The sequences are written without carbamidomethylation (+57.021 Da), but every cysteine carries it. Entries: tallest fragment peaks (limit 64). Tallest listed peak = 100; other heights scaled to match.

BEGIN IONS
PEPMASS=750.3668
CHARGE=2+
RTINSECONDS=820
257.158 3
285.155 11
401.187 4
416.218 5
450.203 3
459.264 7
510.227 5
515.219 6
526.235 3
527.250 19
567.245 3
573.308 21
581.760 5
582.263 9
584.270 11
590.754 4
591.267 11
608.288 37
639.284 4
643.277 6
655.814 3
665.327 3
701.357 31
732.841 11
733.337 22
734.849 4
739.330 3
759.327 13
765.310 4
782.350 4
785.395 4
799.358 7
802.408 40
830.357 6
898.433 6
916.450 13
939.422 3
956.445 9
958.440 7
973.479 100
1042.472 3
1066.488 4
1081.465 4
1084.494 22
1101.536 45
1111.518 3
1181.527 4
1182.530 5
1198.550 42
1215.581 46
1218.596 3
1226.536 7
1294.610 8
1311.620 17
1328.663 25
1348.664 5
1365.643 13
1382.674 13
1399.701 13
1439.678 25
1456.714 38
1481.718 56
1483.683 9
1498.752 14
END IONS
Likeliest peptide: (carb)-GAINQGNTQNGNIR (80%)
Neutral mass: 1498.719 Da
Interpreted peaks:
973.479	y(9)
1215.581	y(11)
1101.536	y(10)
1198.550	y(11)-NH3
802.408	y(7)
608.288	y(11)^2+
701.357	y(6)
1328.663	y(12)
1084.494	y(10)-NH3
573.308	y(5)
527.250	b(5)
1311.620	y(12)-NH3
1382.674	y(13)-NH3
1399.701	y(13)
916.450	y(8)
584.270	b(6)
285.155	b(3)
956.445	y(9)-NH3
799.358	b(8)
459.264	y(4)
898.433	y(8)-H2O
510.227	b(5)-NH3
782.350	b(8)-NH3
785.395	y(7)-NH3
1081.465	b(11)-NH3
257.158	a(3)
655.814	y(12)-H2O^2+
567.245	b(6)-NH3

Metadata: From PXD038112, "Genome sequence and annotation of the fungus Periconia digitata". Material from Periconia digitata was analysed. Digestion was done with trypsin. Source instrument: timsTOF Pro.